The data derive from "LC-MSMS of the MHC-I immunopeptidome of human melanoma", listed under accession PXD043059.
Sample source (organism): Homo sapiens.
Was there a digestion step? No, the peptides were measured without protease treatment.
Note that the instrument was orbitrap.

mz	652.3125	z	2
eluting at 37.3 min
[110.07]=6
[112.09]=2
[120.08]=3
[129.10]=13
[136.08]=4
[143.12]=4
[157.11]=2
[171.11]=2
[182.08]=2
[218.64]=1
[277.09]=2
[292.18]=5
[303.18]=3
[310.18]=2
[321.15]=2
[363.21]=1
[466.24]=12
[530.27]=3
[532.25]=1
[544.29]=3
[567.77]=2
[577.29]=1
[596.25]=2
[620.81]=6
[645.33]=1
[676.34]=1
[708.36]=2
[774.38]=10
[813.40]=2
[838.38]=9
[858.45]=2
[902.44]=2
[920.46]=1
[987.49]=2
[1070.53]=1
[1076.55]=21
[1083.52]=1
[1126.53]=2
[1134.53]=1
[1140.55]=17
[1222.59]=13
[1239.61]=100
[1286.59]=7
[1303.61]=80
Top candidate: RYM(ox)ELEQRY
P(correct): 90%
Mods: oxidation on M3
Chemical formula: C56H86N16O18S
Calculated mass: 1302.6027 Da
Share of listed intensity explained: 37%
Cleavages seen: 3 of 8
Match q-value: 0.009
Protein match: Cytospin-A (SPECC1L, Q69YQ0)
Location: 487-495
Protein's organism: Homo sapiens
Precursor neutral mass: 1302.610 Da
Order taken from the database: R1-E4, L5-E6, Q7-R8
Assigned peaks:
112.09,immonium R-NH3
136.08,immonium Y
182.08,y_1+
292.18,a_2+
321.15,y_2-NH3+
466.24,y_3+
532.25,b_4-CH4SO+
596.25,b_4+
708.36,y_5+
774.38,b_6-CH4SO+
838.38,b_6+
902.44,b_7-CH4SO+
1303.61,parent+